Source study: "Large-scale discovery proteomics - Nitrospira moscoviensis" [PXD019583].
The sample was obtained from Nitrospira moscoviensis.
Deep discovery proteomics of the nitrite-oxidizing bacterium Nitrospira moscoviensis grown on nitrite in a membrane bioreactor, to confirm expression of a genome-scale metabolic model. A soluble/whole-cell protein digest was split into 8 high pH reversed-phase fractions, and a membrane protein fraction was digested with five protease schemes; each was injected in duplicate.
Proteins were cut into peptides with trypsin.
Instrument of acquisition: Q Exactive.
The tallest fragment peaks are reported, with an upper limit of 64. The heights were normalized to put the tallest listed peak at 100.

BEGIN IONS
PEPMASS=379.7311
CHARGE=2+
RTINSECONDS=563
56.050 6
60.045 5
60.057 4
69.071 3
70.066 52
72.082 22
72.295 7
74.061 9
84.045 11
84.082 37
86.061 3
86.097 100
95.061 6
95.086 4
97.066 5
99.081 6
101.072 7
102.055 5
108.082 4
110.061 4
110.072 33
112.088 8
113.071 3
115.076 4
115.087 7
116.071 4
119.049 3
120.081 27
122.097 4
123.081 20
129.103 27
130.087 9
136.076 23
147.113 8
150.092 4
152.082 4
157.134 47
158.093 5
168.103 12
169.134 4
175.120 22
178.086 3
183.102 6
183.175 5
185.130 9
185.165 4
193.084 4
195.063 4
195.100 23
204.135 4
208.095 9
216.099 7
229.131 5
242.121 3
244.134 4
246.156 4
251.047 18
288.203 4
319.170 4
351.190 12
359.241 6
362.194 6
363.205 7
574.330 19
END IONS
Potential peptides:
1. AISQLAR (prob. 0.85)
Modified residues: none; Formula: C32H59N11O10; Calculated mass: 757.4446 Da; Precursor error: +4.0 ppm; Backbone bonds with an ion: 4 of 6; Taxon: Nitrospira moscoviensis; Precursor neutral mass: 757.448 Da; Order taken from the database: A1-I2, S3-Q4
Peak identities: 60.045 = imm S; 84.045 = imm Q-17; 86.097 = imm L/I; 101.072 = imm Q; 112.088 = imm R-17; 157.134 = a2; 158.093 = y1-17; 175.120 = y1; 185.130 = b2; 229.131 = y2-17; 246.156 = y2; 359.241 = y3; 574.330 = y5